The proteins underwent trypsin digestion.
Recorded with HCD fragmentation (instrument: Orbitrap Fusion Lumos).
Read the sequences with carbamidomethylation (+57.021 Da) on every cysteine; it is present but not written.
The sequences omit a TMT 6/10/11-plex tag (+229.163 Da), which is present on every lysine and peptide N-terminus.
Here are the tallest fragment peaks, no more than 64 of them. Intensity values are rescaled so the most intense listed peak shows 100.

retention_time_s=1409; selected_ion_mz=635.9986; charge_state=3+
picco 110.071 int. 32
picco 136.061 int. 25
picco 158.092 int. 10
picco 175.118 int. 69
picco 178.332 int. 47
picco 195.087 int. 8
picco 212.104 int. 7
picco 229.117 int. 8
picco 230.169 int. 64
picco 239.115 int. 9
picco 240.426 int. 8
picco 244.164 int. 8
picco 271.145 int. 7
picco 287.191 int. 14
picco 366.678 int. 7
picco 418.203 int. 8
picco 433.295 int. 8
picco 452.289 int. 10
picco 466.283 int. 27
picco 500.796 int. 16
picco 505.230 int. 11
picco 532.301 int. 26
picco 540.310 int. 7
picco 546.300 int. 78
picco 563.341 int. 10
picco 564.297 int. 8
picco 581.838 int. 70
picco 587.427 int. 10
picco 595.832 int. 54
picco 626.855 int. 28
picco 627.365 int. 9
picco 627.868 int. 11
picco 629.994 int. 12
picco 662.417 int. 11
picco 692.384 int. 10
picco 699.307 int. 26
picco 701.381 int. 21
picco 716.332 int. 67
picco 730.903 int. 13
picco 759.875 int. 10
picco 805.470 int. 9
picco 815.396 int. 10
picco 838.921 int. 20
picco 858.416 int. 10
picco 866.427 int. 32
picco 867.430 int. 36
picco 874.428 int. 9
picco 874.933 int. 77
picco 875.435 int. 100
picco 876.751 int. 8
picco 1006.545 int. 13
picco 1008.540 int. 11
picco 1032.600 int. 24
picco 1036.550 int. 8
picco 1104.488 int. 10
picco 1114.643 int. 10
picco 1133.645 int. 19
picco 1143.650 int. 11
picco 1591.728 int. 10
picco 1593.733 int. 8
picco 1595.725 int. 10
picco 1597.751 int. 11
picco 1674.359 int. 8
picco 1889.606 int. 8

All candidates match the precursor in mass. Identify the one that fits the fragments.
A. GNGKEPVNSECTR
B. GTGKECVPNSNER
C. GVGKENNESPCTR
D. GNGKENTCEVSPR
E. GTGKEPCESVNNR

Option B, GTGKECVPNSNER.

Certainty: very high
Labelled peaks:
mz,ion
158.092,y1-NH3
175.118,y1
230.169,intact tag
287.191,b1
418.203,y3
466.283,b5 2+
505.230,y4
546.300,b6 2+
595.832,b7 2+
629.994,p-H2O 3+
692.384,b9-H2O 2+
699.307,y6-NH3
701.381,b9 2+
716.332,y6
759.875,y11 2+
815.396,y7
866.427,b12 2+